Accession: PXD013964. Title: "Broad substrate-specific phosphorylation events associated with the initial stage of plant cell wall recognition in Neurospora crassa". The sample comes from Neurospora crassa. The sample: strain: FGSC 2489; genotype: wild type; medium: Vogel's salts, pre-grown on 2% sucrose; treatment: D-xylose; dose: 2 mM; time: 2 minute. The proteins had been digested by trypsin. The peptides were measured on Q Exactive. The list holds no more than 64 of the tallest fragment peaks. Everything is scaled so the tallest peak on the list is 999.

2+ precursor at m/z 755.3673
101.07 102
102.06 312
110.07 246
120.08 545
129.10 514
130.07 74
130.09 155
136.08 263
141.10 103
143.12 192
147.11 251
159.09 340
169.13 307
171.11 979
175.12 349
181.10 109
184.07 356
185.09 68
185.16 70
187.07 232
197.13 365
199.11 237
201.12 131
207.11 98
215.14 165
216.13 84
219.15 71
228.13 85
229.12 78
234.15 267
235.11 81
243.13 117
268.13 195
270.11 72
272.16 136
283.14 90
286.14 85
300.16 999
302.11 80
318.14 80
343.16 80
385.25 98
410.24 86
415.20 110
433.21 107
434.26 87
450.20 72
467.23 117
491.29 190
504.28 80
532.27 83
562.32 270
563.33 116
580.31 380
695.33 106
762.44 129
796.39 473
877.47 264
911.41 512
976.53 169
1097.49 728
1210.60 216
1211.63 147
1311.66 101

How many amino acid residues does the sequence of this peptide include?
Its length is 12 residues.

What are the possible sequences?
LGEIWDTDLYER, firm, 99%

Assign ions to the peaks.
102.06  Imm-E
136.08  Imm-Y
143.12  a2
159.09  Imm-W
171.11  b2
175.12  y1
187.07  internal GE
201.12  internal DL-CO
215.14  internal EI-CO
229.12  internal DL
243.13  internal EI
300.16  b3
302.11  internal WD
415.20  internal IWD
450.20  y3-NH3
467.23  y3
580.31  y4
695.33  y5
796.39  y6
911.41  y7
1097.49  y8

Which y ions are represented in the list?
y1, y3, y4, y5, y6, y7 and y8.

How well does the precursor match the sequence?
Calculated m/z 755.3646 implies an error of +3.5 ppm.